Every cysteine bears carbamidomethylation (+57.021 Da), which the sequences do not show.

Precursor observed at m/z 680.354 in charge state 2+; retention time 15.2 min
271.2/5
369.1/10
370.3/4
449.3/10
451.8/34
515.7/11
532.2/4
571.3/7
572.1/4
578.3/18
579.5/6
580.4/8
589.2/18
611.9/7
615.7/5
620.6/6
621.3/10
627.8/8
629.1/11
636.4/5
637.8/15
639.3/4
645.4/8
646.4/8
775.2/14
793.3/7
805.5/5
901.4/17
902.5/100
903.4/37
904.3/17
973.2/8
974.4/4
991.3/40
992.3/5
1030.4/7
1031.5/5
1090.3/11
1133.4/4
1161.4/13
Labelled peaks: 904.3 is y_8 | 991.3 is y_9 +S | 1090.3 is y_10 +V | 1161.4 is y_11 +A | 1030.4 is b_11-18 | 515.7 is b_11-18^2 | 369.1 is b_4 or y_3 | 992.3 is y_9 13C | 1031.5 is b_11-18 13C
Possible peptides:
1. VVAVSM[+15.9949]HPGPGMR[+6.0201]: 50%
2. VVAVSMHPGPGM[+15.9949]R[+6.0201]: 50%
Same sequence; the site is what is uncertain.
Protein match: Adhesion G protein-coupled receptor D2 (ADGRD2, Q7Z7M1) | Protein positions: 750-762

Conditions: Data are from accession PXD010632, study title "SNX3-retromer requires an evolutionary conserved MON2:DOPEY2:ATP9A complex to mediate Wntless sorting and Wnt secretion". The specimen is from Homo sapiens. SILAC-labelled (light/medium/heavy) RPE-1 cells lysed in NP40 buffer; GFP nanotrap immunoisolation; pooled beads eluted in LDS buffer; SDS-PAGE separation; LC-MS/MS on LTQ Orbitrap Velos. Experimental condition: strain: RPE-1; material: cell lysate; extract: GFP nanotrap immunoprecipitation; silac channels: GFP (light), GFP-SNX3 (medium), GFP-SNX12 (heavy). Digested with trypsin. Spectra from LTQ Orbitrap Velos, fragmentation method CID. Fragment m/z values are accurate only to about 0.5.